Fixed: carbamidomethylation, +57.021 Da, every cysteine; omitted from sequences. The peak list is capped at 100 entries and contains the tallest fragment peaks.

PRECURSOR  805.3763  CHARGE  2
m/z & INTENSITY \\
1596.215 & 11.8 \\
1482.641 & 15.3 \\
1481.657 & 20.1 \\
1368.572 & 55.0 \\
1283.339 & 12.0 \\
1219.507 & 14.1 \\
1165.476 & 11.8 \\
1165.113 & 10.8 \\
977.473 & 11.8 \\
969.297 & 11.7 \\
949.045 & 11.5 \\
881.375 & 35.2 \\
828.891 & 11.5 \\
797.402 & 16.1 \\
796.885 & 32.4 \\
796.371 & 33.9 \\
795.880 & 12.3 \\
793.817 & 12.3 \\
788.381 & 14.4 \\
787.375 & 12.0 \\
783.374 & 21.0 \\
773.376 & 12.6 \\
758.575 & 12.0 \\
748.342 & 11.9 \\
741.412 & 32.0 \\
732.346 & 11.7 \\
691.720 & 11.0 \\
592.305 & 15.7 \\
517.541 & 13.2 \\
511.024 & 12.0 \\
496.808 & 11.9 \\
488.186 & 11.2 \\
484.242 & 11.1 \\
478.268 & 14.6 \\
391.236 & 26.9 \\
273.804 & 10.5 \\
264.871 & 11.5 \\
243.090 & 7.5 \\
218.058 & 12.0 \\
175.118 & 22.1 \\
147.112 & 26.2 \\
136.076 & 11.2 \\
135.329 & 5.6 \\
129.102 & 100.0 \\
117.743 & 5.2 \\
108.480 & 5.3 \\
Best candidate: KIGCGNVCENSPFK
Conf.: 99%
Next best: none found
Modified residues: only the fixed ones
Formula: C67H108N20O22S2
Mass error: -0.5 ppm
Matched intensity: 42%
Bond coverage: 7 of 13
Observed mass: 1608.738 Da
Peaks accounted for: y1-H2O at 129.102 | y12 at 1368.572 | y7 at 881.375 | p-H2O++ at 796.371 | y3 at 391.236 | y1 at 147.112 | y13 at 1481.657 | y5 at 592.305 | y4 at 478.268 | b11 at 1219.507

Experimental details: Conditions of this sample: run type: standard. Peptides were fragmented with HCD. These are synthetic peptides, not a digest.